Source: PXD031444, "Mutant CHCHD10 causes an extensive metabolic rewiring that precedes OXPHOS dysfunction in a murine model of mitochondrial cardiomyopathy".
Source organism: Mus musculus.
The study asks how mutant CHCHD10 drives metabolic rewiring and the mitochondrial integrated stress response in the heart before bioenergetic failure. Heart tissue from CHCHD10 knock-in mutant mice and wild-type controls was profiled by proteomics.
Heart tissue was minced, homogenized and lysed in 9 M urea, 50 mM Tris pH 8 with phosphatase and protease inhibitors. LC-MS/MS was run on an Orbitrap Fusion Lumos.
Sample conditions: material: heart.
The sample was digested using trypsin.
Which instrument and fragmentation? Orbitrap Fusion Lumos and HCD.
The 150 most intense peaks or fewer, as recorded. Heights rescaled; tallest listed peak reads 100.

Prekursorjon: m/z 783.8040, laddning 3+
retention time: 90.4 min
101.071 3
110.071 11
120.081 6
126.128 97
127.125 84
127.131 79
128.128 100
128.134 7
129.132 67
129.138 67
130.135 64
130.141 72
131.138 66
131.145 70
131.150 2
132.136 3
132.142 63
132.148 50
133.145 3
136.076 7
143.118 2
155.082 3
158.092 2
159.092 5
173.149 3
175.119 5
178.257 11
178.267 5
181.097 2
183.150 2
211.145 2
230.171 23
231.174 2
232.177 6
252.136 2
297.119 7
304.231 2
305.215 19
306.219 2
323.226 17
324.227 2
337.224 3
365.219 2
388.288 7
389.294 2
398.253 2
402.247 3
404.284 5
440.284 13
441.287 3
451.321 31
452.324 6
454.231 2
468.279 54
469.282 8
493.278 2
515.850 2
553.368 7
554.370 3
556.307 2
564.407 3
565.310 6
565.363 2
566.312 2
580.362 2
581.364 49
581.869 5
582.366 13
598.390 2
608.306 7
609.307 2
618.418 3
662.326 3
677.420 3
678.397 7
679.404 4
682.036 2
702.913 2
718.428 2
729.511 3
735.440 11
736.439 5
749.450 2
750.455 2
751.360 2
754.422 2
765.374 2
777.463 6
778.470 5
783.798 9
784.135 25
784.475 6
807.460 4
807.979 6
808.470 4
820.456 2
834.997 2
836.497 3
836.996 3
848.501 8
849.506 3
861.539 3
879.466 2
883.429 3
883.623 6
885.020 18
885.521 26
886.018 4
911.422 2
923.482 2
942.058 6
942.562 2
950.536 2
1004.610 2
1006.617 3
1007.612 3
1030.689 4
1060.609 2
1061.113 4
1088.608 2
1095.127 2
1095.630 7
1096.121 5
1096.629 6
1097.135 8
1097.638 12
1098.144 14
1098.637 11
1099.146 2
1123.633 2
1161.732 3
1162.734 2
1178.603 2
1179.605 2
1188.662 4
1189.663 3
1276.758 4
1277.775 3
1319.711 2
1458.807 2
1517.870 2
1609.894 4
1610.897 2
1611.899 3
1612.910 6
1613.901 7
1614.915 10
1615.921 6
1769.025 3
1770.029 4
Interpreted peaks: 101.071: immonium Q, 120.081: immonium F, 126.128: reporter ion, 127.125: reporter ion, 127.131: reporter ion, 128.128: reporter ion, 128.134: reporter ion, 129.132: reporter ion, 129.138: reporter ion, 130.135: reporter ion, 130.141: reporter ion, 131.138: reporter ion, 131.145: reporter ion, 131.150: reporter ion, 132.136: reporter ion, 132.142: reporter ion, 132.148: reporter ion, 133.145: reporter ion, 136.076: immonium Y, 252.136: internal PGP, 305.215: cleaved tag, 306.219: cleaved tag isotope, 365.219: internal LPGP, 440.284: a1, 441.287: a1 isotope, 451.321: y1, 452.324: y1 isotope, 454.231: internal PLQD, 468.279: b1, 469.282: b1 isotope, 493.278: internal PGPLQ, 515.850: y3(2+), 553.368: a2, 554.370: a2 isotope, 581.364: b2, 582.366: b2 isotope, 608.306: internal PGPLQD, 609.307: internal PGPLQD isotope, 702.913: y6(2+), 735.440: b4, 736.439: b4 isotope, 783.798: precursor(3+), 807.979: y8(2+), 836.497: y9(2+), 836.996: y9(2+) isotope, 883.623: y2, 885.020: y10(2+), 885.521: y10(2+) isotope, 886.018: y10(2+) 2nd isotope, 1030.689: y3, 1161.732: y4, 1162.734: y4 isotope, 1188.662: b8, 1189.663: b8 isotope, 1276.758: y5, 1319.711: b9, 1769.025: y10, 1770.029: y10 isotope
Likeliest peptide: (+304.21)-YLPGPLQDMFK(+304.21)K(+304.21) (almost certain)
Modified residues: a TMTpro tag on the N-terminus, a TMTpro tag on K11 and a TMTpro tag on K12
Elemental formula: C92[13C]21H180N18[15N]6O26S
Calculated mass: 2348.3748 Da
Matched intensity: 75%
Bonds covered: 10 of 11
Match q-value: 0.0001
Residues whose order the peaks leave open: P5-L6